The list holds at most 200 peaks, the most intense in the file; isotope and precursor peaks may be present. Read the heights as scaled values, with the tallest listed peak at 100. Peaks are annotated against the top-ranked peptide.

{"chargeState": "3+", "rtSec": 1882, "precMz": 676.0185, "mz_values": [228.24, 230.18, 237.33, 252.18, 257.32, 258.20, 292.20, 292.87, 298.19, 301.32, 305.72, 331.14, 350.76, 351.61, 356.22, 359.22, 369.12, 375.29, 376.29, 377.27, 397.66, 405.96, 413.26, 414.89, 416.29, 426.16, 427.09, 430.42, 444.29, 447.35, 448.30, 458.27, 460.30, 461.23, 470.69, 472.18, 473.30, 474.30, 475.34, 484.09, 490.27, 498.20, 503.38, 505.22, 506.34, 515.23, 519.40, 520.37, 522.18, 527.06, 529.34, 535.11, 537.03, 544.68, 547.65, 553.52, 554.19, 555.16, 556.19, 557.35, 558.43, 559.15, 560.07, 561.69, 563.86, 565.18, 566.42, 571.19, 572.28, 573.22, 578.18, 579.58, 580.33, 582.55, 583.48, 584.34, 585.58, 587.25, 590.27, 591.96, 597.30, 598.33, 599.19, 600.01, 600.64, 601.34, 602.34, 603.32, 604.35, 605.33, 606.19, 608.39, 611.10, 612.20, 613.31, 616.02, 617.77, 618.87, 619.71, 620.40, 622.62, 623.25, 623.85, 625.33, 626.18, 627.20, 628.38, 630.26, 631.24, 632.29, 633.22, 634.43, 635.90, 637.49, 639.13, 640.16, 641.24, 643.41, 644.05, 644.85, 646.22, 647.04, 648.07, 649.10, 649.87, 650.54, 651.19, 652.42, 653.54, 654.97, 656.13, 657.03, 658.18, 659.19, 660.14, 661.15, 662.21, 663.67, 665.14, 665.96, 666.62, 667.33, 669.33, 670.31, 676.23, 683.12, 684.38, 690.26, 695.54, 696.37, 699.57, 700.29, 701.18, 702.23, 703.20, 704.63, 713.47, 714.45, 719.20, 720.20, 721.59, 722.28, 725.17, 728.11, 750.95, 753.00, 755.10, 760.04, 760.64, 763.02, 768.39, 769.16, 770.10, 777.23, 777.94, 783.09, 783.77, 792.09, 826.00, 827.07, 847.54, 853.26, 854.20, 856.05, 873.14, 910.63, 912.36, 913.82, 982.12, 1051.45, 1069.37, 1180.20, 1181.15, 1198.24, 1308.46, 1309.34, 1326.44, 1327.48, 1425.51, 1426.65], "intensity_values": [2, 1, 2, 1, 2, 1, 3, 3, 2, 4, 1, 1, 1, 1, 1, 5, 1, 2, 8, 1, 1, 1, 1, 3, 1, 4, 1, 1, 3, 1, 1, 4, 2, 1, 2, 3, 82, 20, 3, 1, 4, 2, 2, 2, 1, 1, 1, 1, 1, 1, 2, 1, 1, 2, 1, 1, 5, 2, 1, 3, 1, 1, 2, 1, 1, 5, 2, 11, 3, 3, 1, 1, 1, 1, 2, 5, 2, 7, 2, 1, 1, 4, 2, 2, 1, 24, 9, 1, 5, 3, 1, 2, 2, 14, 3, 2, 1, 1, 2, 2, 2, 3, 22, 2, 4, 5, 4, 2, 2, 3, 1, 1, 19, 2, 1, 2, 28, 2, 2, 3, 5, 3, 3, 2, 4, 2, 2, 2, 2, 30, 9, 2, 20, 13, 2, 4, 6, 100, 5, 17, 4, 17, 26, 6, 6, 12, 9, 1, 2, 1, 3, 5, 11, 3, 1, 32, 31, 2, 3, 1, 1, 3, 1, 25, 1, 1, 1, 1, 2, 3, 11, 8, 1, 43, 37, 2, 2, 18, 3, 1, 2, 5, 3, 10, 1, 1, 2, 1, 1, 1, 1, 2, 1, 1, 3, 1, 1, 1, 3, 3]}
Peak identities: 298.19 -> b(3)-H2O, 359.22 -> y(1)-NH3, 376.29 -> y(1), 377.27 -> y(1) isotope, 426.16 -> b(4)-H2O, 427.09 -> b(4)-H2O isotope, 444.29 -> b(4), 473.30 -> y(2), 474.30 -> y(2) isotope, 554.19 -> b(5)-H2O, 557.35 -> y(7)^2+, 571.19 -> y(12)^3+, 584.34 -> y(3)-NH3, 601.34 -> y(3), 602.34 -> y(3) isotope, 663.67 -> y(9)^2+ or b(11)^2+, 684.38 -> b(6)-NH3, 700.29 -> y(4), 701.18 -> b(6), 702.23 -> b(6) isotope, 704.63 -> b(12)-H2O^2+, 713.47 -> b(12)^2+, 728.11 -> y(10)^2+, 768.39 -> b(13)-H2O^2+, 777.23 -> b(13)^2+, 792.09 -> y(11)^2+, 826.00 -> b(14)^2+, 856.05 -> y(12)^2+, 1425.51 -> b(12), 1426.65 -> b(12) isotope
Leading candidate: ESVQQEPDREQVQPK(tmt)
Assignment confidence: very strong
Also possible: none found
Modified residues: a TMT 6/10/11-plex tag on K15; Theoretical neutral mass: 2025.0330 Da; Precursor error: +0.3 ppm; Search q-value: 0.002; Taxon: Mus musculus; Measured neutral mass: 2025.034 Da; Order not shown by the fragments: E1-V3, P7-D8, R9-Q11

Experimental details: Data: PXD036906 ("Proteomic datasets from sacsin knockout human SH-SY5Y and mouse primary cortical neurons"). The sample originates from Mus musculus. The proteins had been digested by trypsin. The fragmentation method was CID. MS2 resolution: low (0.5 m/z tolerance).